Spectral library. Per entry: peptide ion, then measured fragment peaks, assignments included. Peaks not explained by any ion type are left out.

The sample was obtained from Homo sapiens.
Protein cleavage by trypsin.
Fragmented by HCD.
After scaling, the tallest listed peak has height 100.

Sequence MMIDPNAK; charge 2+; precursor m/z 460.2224
129.102, 16 "y1-18"
130.086, 6 "y1-17"
147.113, 13 "y1"
200.140, 6 "y2-18"
201.124, 5 "y2-17"
212.103, 12 "internal-PN"
218.150, 10 "y2"
229.118, 2 "internal-ID"
235.094, 36 "a2"
263.089, 12 "b2"
283.140, 14 "internal-PNA"
315.167, 3 "y3-17"
327.130, 4 "internal-DPN"
332.193, 8 "y3"
360.160, 3 "internal-MID"
398.168, 5 "internal-DPNA"
411.235, 4 "y4-18"
412.219, 11 "y4-17"
429.246, 100 "y4"
527.247, 3 "y5-17"
544.273, 18 "y5"
657.357, 19 "y6"
788.398, 14 "y7"
Chance of being right: 0.99

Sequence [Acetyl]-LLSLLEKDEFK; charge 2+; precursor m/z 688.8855
120.080, 11 "Imm-F"
128.107, 68 "a1"
129.102, 9 "y1-18"
130.086, 5 "y1-17"
147.113, 12 "y1"
199.180, 17 "internal-LL-28"
201.123, 8 "internal-LS"
227.175, 11 "internal-LL"
241.191, 51 "a2"
251.175, 13 "b2-18"
258.143, 3 "internal-EK"
269.185, 23 "b2"
294.181, 14 "y2"
314.207, 7 "internal-LSL"
338.206, 14 "b3-18"
356.218, 21 "b3"
469.298, 3 "b4"
511.283, 4 "y8^2"
538.251, 9 "y4"
554.797, 7 "y9^2"
666.343, 13 "y5"
679.882, 27 "precursor-18^2"
795.380, 19 "y6"
908.469, 37 "y7"
1021.557, 23 "y8"
1083.591, 5 "b9"
1108.585, 100 "y9"
Chance of being right: 0.99